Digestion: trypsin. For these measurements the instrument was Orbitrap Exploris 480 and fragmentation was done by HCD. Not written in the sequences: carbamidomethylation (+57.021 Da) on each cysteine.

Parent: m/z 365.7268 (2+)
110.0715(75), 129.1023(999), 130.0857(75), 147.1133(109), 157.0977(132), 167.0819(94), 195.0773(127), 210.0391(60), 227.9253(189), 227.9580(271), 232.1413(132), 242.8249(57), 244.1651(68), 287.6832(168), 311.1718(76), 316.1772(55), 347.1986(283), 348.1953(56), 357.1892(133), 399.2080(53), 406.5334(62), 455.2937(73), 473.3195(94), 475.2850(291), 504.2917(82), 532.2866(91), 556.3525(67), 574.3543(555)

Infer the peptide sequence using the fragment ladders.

The precursor at m/z 365.7268 with charge 2+ has a neutral mass of 729.439 Da.

y ladder, read from the C-terminal end, beginning with water plus a proton (19.018):
y1 147.1133: +128.0955 = K
y3 347.1986: +200.0853 = a gap that fits A + E (order open)
y4 475.2850: +128.0864 = K
y5 574.3543: +99.0693 = V
Delta (MH+ - last y): 156.09 = a gap that fits R, or G + V (order open)

From the N-terminus, the b series, with one proton (1.007) as its origin:
b ion 157.0977: +156.0904 = a gap that fits R, or G + V (order open)
b ion 455.2937: +298.1960 = residues not identified by this step
Subtract the last b ion from the whole peptide (MH+, less water): 257.14 = a gap that fits E + K, or R + T (order open)

Joining the ladders at b 455.2937 and y 347.1986: 71.04 = A
Joining the ladders at b 455.2937 and y 147.1133: 129.05 = E

Putting the steps together: [156.0904]VKAEK. This is not a full sequence.

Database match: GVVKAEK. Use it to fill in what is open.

156.0904 = GV (calculated 156.090)
Whole peptide: calculated 729.438 Da, measured 729.439.

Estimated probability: 0.98
Ions assigned:
| m/z | ion |
|---|---|
| 147.1133 | y1 |
| 347.1986 | y3 |
| 475.2850 | y4 |
| 574.3543 | y5 |
| 287.6832 | y5^2 |
| 157.0977 | b2 |
| 455.2937 | b5 |
| 130.0857 | y1-NH3 |
| 556.3525 | y5-H2O |
| 129.1023 | a2 |